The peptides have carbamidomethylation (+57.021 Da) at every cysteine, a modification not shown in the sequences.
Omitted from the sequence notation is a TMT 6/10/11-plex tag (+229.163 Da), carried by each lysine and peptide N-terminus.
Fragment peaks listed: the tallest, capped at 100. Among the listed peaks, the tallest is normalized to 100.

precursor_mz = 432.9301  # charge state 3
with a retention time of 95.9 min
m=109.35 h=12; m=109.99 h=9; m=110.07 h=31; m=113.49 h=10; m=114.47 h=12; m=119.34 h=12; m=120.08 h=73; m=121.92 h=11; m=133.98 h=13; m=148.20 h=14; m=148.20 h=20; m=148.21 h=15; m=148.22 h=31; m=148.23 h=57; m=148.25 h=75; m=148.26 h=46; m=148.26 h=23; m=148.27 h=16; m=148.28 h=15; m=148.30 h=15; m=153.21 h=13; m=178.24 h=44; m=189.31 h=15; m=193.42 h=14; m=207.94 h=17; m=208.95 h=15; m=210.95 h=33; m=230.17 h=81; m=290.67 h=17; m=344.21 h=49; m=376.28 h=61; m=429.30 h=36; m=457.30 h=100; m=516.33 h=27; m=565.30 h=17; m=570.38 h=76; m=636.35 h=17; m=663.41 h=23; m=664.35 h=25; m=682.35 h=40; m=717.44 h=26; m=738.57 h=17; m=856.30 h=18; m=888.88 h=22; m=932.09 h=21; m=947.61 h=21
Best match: NILFM[+15.9949]GK
Posterior probability: 95%
Calculated monoisotopic mass: 1295.7677 Da; Mass error: +0.6 ppm; Cleavages seen: 5 of 6; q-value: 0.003; Species: Felis catus; Order not shown by the fragments: M5-G6
Explained peaks: 457.30 b2 | 230.17 cleaved tag | 570.38 b3 | 120.08 Imm-F | 376.28 y1 | 344.21 b1 | 429.30 a2 | 516.33 y3-CH4SO | 717.44 b4 | 663.41 y4-CH4SO | 290.67 y3^2

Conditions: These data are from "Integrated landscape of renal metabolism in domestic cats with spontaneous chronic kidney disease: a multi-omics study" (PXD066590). Derived from Felis catus. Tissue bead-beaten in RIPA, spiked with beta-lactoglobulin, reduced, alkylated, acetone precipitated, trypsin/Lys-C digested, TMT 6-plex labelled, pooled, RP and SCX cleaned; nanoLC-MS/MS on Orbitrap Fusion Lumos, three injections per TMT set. Sample conditions: material: kidney medulla. Protein cleavage by trypsin. Which instrument? Orbitrap Fusion Lumos.